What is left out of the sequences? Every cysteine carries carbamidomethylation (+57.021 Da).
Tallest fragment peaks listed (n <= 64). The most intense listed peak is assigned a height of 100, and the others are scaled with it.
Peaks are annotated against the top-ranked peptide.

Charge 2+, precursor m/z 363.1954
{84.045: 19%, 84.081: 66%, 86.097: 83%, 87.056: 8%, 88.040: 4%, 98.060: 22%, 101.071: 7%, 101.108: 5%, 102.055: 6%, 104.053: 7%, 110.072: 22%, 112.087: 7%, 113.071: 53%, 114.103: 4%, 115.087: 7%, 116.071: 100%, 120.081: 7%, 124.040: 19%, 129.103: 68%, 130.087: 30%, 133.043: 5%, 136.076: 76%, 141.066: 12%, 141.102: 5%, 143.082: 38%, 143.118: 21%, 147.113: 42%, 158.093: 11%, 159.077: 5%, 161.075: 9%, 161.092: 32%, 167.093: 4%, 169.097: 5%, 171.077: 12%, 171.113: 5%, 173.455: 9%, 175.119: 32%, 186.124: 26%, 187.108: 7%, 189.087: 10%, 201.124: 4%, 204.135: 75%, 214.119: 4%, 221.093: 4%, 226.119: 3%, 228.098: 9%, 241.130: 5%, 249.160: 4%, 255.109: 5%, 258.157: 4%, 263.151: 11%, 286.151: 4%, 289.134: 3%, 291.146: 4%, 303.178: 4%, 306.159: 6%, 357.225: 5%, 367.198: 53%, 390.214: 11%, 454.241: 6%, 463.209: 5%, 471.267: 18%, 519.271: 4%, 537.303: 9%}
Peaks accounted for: 147.11 is y1, 204.14 is y2, 367.20 is y3, 537.30 is y5, 189.09 is b2, 129.10 is y1-H2O, 130.09 is y1-NH3, 186.12 is y2-H2O, 187.11 is y2-NH3, 171.08 is b2-H2O, 228.10 is b3-H2O, 161.09 is a2, 84.08 is immonium K-NH3, 86.10 is immonium L/I, 101.11 is immonium K, 136.08 is immonium Y
Assignment: STGIYGK - high, 95%
Mods: none | Molecular formula: C32H52N8O11 | Calculated mass: 724.3756 Da | Mass error: +1.0 ppm | Matched intensity: 52% | Bond coverage: 4 of 6 | Protein match: Autotransporter beta-domain protein (HMPREF0397_0488, D5RBA3) | Organism: Fusobacterium nucleatum

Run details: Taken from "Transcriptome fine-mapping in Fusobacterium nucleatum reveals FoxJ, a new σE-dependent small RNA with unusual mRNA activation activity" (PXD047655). The analysed material came from Fusobacterium nucleatum subsp. nucleatum ATCC 23726. Sample details: strain: ATCC 23726; material: cells; genome: NZ_CP028109.1. Cleaved with trypsin. Instrument used: Orbitrap Fusion. Fragmentation used: HCD.